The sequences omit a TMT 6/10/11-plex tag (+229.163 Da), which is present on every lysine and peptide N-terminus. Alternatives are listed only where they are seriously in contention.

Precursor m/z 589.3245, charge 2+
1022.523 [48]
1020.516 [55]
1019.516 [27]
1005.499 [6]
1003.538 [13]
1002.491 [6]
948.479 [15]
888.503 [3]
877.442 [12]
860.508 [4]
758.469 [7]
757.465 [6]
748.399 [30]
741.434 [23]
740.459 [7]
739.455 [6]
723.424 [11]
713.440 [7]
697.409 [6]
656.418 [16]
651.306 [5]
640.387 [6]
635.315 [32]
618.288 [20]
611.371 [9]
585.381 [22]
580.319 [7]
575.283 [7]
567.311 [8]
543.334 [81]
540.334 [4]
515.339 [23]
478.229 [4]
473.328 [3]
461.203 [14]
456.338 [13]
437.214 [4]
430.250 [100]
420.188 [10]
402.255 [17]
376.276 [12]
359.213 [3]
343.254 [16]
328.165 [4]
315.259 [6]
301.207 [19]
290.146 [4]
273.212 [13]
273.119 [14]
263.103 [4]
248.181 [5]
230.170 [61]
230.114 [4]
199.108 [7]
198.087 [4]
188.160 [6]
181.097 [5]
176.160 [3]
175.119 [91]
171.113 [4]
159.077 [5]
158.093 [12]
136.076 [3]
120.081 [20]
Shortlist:
* AEIPTFDR (0.99)
Matched intensity: 66% | Bonds covered: 7 of 7 | Order not shown by the fragments: none
Assignments:
1022.523 [48] (unassigned)
1020.516 [55] (unassigned)
1019.516 [27] (unassigned)
1005.499 [6] (unassigned)
1003.538 [13] (b7)
1002.491 [6] (unassigned)
948.479 [15] (unassigned)
888.503 [3] (b6)
877.442 [12] (y7)
860.508 [4] (a6)
758.469 [7] (unassigned)
757.465 [6] (unassigned)
748.399 [30] (y6)
741.434 [23] (b5)
740.459 [7] (unassigned)
739.455 [6] (unassigned)
723.424 [11] (b5-H2O)
713.440 [7] (a5)
697.409 [6] (unassigned)
656.418 [16] (unassigned)
651.306 [5] (unassigned)
640.387 [6] (b4)
635.315 [32] (y5)
618.288 [20] (y5-NH3)
611.371 [9] (unassigned)
585.381 [22] (unassigned)
580.319 [7] (precursor-H2O++)
575.283 [7] (unassigned)
567.311 [8] (unassigned)
543.334 [81] (b3)
540.334 [4] (unassigned)
515.339 [23] (a3)
478.229 [4] (unassigned)
473.328 [3] (unassigned)
461.203 [14] (internal-PTFD)
456.338 [13] (unassigned)
437.214 [4] (y3)
430.250 [100] (b2)
420.188 [10] (y3-NH3)
402.255 [17] (a2)
376.276 [12] (unassigned)
359.213 [3] (unassigned)
343.254 [16] (unassigned)
328.165 [4] (unassigned)
315.259 [6] (unassigned)
301.207 [19] (b1)
290.146 [4] (y2)
273.212 [13] (a1)
273.119 [14] (y2-NH3)
263.103 [4] (internal-FD)
248.181 [5] (unassigned)
230.170 [61] (cleaved tag)
230.114 [4] (unassigned)
199.108 [7] (internal-PT)
198.087 [4] (unassigned)
188.160 [6] (unassigned)
181.097 [5] (internal-PT-H2O)
176.160 [3] (unassigned)
175.119 [91] (y1)
171.113 [4] (internal-PT-CO)
159.077 [5] (unassigned)
158.093 [12] (y1-NH3)
136.076 [3] (unassigned)
120.081 [20] (imm(F))

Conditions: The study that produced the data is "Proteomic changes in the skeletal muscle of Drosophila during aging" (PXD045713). The sample originates from Drosophila melanogaster. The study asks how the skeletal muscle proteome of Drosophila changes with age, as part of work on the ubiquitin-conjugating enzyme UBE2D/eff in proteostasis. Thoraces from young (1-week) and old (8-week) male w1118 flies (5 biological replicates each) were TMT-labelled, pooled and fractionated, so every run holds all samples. Sample conditions: run type: fraction series; strain: w1118; material: thorax (skeletal muscle), male; mixed conditions: age 1 week and 8 weeks; fraction: 13. The digestion used trypsin. Mass spectrometer: Orbitrap Fusion. Fragmentation method: HCD.